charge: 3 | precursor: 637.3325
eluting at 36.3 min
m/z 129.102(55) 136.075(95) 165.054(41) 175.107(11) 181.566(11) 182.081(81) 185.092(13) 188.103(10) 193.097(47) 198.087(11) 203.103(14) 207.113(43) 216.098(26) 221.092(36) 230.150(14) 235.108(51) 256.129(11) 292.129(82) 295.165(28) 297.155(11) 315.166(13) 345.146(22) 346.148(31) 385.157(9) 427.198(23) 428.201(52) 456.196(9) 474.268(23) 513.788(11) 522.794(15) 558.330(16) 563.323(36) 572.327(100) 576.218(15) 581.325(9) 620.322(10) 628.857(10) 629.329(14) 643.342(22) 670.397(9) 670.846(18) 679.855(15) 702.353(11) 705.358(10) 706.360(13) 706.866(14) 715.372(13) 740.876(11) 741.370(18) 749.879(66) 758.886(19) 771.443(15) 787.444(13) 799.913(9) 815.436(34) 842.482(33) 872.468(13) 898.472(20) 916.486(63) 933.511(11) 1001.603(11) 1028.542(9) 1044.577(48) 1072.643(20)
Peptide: NTVKEAKEQTGATASVIY (prob. 0.99)
Theoretical neutral mass: 1908.9793 Da
Precursor mass error: -1.9 ppm
Cleavages seen: 12 of 17
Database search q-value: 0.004
From protein: Succinate--CoA ligase [ADP/GDP-forming] subunit alpha, mitochondrial (SUCLG1, P53597)
Precursor neutral mass: 1908.976 Da
Residues the ladder does not order: K4-A6, E8-Q9, T10-A12
Fragment annotation:
136.075: Y immonium
182.081: y1
188.103: a2
198.087: b2-H2O
216.098: b2
295.165: y2
297.155: b3-H2O
315.166: b3
620.322: b12-H2O++
629.329: b12++
643.342: b6
670.846: b13-H2O++
679.855: b13++
706.360: b14-H2O++
706.866: b14-NH3++
715.372: b14++
749.879: b15-H2O++
758.886: b15++
771.443: b7
799.913: b16-NH3++
898.472: y17++
1028.542: b9

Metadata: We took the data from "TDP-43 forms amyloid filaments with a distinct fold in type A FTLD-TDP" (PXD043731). The material is from Homo sapiens. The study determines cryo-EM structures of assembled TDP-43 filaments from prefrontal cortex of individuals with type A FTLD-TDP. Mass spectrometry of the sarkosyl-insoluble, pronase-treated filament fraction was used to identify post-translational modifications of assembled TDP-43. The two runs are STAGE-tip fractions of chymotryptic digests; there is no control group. Digest: chymotrypsin. Instrument: Orbitrap Eclipse (fragmentation by HCD).